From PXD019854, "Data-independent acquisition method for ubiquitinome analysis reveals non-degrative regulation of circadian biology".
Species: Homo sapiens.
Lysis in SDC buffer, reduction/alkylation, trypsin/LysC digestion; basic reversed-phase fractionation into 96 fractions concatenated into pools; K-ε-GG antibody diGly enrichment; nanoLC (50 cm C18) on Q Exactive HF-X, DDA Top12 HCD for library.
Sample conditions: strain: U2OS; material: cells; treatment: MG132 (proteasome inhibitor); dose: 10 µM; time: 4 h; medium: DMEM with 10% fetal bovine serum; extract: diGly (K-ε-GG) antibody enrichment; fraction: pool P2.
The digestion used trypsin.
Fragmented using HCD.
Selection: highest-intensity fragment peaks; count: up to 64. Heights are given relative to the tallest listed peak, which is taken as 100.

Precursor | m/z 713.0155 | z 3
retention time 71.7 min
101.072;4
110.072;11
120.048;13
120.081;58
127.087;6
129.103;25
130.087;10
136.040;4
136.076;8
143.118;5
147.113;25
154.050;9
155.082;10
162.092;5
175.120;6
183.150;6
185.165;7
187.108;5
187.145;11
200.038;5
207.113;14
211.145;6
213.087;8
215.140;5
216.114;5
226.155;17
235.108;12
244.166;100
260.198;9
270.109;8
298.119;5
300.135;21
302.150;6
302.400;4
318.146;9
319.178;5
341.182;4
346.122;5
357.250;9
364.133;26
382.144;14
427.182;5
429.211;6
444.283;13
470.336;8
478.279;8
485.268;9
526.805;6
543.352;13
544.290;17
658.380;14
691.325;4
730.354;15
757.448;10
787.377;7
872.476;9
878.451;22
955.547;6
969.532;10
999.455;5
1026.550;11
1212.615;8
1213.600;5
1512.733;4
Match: FSM(ox)PGFK(gg)GEGPDVDVSLPK - confident, 99%
Theoretical neutral mass: 2136.0198 Da | Precursor error: +2.3 ppm | Matched intensity: 73% | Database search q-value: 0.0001 | Protein: Neuroblast differentiation-associated protein AHNAK (AHNAK, Q09666) | Species: Homo sapiens | Precursor neutral mass: 2136.025 Da | Order not shown by the fragments: F1-S2, P4-K7, G8-E9
Peak identities:
120.081,imm. F
127.087,int PG-CO
129.103,y1-H2O+
130.087,y1-NH3+
147.113,y1+
155.082,int PG
183.150,int LP-CO
187.108,int VS
207.113,a2+
211.145,int LP
213.087,int PD
226.155,y2-H2O+
235.108,b2+
244.166,y2+
270.109,int GPD
302.150,int PGF
318.146,b3-CH4SO+
357.250,y3+
364.133,b3-H2O+
382.144,b3+
427.182,int PDVD
429.211,int K(gg)GE
444.283,y4+
485.268,y9++
543.352,y5+
544.290,int PGFK(gg)
658.380,y6+
730.354,int PGFK(gg)GE
757.448,y7+
872.476,y8+
878.451,y16++
969.532,y9+
1026.550,y10+
1212.615,y12+